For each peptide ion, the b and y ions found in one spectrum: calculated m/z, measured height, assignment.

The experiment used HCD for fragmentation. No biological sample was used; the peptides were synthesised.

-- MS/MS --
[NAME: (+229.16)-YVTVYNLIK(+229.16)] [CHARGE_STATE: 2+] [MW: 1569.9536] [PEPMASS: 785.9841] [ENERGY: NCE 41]
mz,rel_int,assignment
376.276,82,y(1)
393.234,100,b(1)
489.360,35,y(2)
492.302,58,b(2)
593.350,78,b(3)
602.444,17,y(3)
692.418,44,b(4)
716.487,23,y(4)
855.481,27,b(5)
879.550,24,y(5)
969.524,44,b(6)
978.619,8,y(6)
1079.666,12,y(7)
1082.608,13,b(7)
1178.735,6,y(8)
1195.692,4,b(8)

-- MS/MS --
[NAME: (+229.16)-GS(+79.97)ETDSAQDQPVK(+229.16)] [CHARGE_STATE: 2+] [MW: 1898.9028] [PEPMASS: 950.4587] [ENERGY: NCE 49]
mz,rel_int,assignment
287.192,65,b(1)
376.276,100,y(1)
475.344,18,y(2)
572.397,50,y(3)

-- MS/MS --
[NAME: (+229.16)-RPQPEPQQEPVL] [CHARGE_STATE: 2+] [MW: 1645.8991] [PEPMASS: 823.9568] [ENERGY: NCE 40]
mz,rel_int,assignment
132.102,3,y(1)
231.170,28,y(2)
328.223,36,y(3)
386.271,63,b(1)
467.769,46,b(6)(2+)
483.324,7,b(2)
531.798,90,b(7)(2+)
595.828,100,b(8)(2+)
611.383,27,b(3)
660.349,63,b(9)(2+)
708.435,3,b(4)
708.875,22,b(10)(2+)
837.478,78,b(5)
934.531,5,b(6)
1062.589,42,b(7)
1190.648,17,b(8)
1319.691,22,b(9)

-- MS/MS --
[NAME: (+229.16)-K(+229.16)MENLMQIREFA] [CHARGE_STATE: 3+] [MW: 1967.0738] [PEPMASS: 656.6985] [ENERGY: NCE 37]
mz,rel_int,assignment
237.123,17,y(2)
294.218,31,b(1)(2+)
359.738,15,b(2)(2+)
382.208,5,y(6)(2+)
424.259,56,b(3)(2+)
481.281,78,b(4)(2+)
522.267,8,y(4)
537.823,100,b(5)(2+)
587.428,7,b(1)
603.343,69,b(6)(2+)
635.351,15,y(5)
667.372,86,b(7)(2+)
723.914,17,b(8)(2+)
763.410,24,y(6)
894.450,32,y(7)
961.554,8,b(4)
1007.534,17,y(8)
1121.577,17,y(9)
1205.679,5,b(6)
1250.620,12,y(10)
1381.660,10,y(11)

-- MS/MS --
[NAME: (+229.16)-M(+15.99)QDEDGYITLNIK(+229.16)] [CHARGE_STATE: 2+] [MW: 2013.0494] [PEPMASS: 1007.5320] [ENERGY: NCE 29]
mz,rel_int,assignment
376.276,66,y(1)
377.206,17,b(1)
489.360,25,y(2)
505.264,3,b(2)
603.403,40,y(3)
620.291,35,b(3)
716.487,21,y(4)
749.334,10,b(4)
817.534,39,y(5)
864.361,73,b(5)
930.619,20,y(6)
1084.445,20,b(7)
1093.682,3,y(7)
1150.703,100,y(8)
1197.530,20,b(8)
1265.730,12,y(9)
1298.577,11,b(9)
1394.773,42,y(10)
1411.661,11,b(10)
1509.800,11,y(11)
1525.704,15,b(11)
1637.858,11,y(12)
1638.788,20,b(12)

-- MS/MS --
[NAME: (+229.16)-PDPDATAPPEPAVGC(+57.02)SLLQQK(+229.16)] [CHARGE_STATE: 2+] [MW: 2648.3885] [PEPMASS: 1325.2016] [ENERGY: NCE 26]
mz,rel_int,assignment
376.276,11,y(1)
442.250,100,b(2)
504.334,9,y(2)
632.393,9,y(3)
654.330,38,b(4)
725.367,7,b(5)
745.477,5,y(4)
826.414,14,b(6)
858.561,1,y(5)
876.979,7,y(14)(2+)
897.452,77,b(7)
945.593,2,y(6)
994.504,4,b(8)
1105.624,2,y(7)
1162.645,8,y(8)
1220.600,14,b(10)
1261.714,2,y(9)
1388.690,1,b(12)
1429.803,9,y(11)
1487.758,3,b(13)
1655.899,1,y(13)
1752.952,12,y(14)
1823.989,1,y(15)
1996.073,1,y(17)

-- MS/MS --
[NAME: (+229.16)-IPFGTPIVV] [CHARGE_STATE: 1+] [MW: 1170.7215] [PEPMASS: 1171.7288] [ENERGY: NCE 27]
mz,rel_int,assignment
217.155,2,y(2)
343.254,63,b(1)
427.292,25,y(4)
440.307,3,b(2)
528.339,2,y(5)
585.361,3,y(6)
587.375,15,b(3)
644.397,17,b(4)
745.445,100,b(5)
829.482,100,y(8)
842.497,1,b(6)
955.581,26,b(7)
1054.650,44,b(8)

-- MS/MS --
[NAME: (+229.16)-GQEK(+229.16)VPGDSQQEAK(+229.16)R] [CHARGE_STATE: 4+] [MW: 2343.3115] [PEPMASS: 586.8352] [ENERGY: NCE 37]
mz,rel_int,assignment
175.119,17,y(1)
287.192,3,b(1)
302.211,18,y(3)(2+)
366.732,2,y(4)(2+)
415.250,4,b(2)
430.761,2,y(5)(2+)
448.907,1,y(10)(3+)
451.279,29,b(4)(2+)
500.813,75,b(5)(2+)
538.307,100,y(7)(2+)
544.293,9,b(3)
577.850,6,b(7)(2+)
601.016,14,y(12)(3+)
603.414,1,y(3)
624.331,6,y(9)(2+)
635.364,85,b(8)(2+)
644.030,3,y(13)(3+)
672.857,67,y(10)(2+)
678.880,11,b(9)(2+)
686.716,4,y(14)(3+)
722.391,6,y(11)(2+)
724.074,32,b(14)(3+)
732.457,2,y(4)
742.909,13,b(10)(2+)
806.938,5,b(11)(2+)
860.515,2,y(5)
871.460,7,b(12)(2+)
906.978,2,b(13)(2+)
1000.619,3,b(5)
1075.606,2,y(7)
1344.707,7,y(10)

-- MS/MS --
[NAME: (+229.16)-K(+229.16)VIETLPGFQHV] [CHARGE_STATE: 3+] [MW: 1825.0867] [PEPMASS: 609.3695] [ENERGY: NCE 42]
mz,rel_int,assignment
255.145,48,y(2)
294.218,9,b(1)(2+)
343.752,16,b(2)(2+)
400.294,16,b(3)(2+)
464.815,56,b(4)(2+)
515.339,100,b(5)(2+)
571.881,60,b(6)(2+)
587.428,15,b(1)
620.407,5,b(7)(2+)
648.918,34,b(8)(2+)
684.346,4,y(6)
686.497,10,b(2)
722.452,1,b(9)(2+)
799.581,7,b(3)
928.623,15,b(4)
1029.671,17,b(5)
1142.755,11,b(6)
1296.829,2,b(8)

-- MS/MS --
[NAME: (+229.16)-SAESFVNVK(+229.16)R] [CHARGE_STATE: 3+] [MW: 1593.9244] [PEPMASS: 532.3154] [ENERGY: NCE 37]
mz,rel_int,assignment
175.119,81,y(1)
266.692,4,y(2)(2+)
316.226,6,y(3)(2+)
317.202,16,b(1)
373.248,4,y(4)(2+)
388.239,14,b(2)
422.782,7,y(5)(2+)
496.316,7,y(6)(2+)
517.282,56,b(3)
539.832,56,y(7)(2+)
604.314,100,b(4)
631.445,3,y(3)
639.872,35,y(9)(2+)
710.914,76,b(9)(2+)
745.488,15,y(4)
751.382,95,b(5)
844.557,11,y(5)
850.451,25,b(6)
964.494,28,b(7)
991.625,5,y(6)
1063.562,11,b(8)
1078.657,13,y(7)

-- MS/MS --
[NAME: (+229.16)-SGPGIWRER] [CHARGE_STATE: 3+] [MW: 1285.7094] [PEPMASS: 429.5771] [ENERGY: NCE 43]
mz,rel_int,assignment
175.119,58,y(1)
230.635,2,y(3)(2+)
304.162,20,y(2)
317.202,24,b(1)
323.675,5,y(4)(2+)
374.224,100,b(2)
380.217,2,y(5)(2+)
408.727,3,y(6)(2+)
457.254,11,y(7)(2+)
460.263,2,y(3)
471.276,8,b(3)
485.764,13,y(8)(2+)
492.285,3,b(7)(2+)
528.298,75,b(4)
641.382,8,b(5)
646.342,3,y(4)
816.448,1,y(6)
827.461,1,b(6)